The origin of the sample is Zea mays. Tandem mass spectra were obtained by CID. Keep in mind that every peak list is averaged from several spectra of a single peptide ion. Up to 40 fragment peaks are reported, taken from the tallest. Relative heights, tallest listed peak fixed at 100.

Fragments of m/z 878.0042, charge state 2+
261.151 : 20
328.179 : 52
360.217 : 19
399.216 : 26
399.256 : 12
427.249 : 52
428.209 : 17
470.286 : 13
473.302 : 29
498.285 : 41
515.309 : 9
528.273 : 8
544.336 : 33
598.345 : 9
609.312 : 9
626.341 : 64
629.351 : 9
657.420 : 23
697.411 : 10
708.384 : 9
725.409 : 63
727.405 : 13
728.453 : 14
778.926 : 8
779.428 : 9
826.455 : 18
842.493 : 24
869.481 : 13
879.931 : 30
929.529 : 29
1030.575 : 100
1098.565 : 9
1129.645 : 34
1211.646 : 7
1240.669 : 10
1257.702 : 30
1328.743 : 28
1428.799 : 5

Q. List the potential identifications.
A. VVEVAQVTSNALALVNK
Match confidence: almost certain, 99%
Could also be: nothing close

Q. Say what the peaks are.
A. 261.15: y2, 360.22: y3, 473.30: y4, 544.34: y5, 657.42: y6, 728.45: y7, 842.49: y8, 929.53: y9, 1030.58: y10, 1129.65: y11, 1257.70: y12, 629.35: y12 2+, 1328.74: y13, 778.93: y15 2+, 328.18: b3, 427.25: b4, 498.29: b5, 626.34: b6, 725.41: b7, 826.46: b8, 1098.57: b11, 1211.65: b12, 1240.67: y12-NH3, 609.31: b6-NH3, 708.38: b7-NH3, 399.26: a4, 470.29: a5, 598.35: a6, 697.41: a7, 869.48: precursor-NH3 2+, 399.22: internal VEVA, 428.21: internal EVAQ, 779.43: y15 2+ iso1

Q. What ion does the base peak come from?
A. Ion y10 is the peak at m/z 1030.575: the last 10 residues (TSNALALVNK), charge 1+.

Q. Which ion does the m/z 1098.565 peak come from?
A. m/z 1098.565 is b11: the first 11 residues (VVEVAQVTSNA), charge 1+.

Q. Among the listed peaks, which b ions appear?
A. b3, b4, b5, b6, b7, b8, b11 and b12.

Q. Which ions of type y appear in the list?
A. y2, y3, y4, y5, y6, y7, y8, y9, y10, y11, y12, y13 and y15.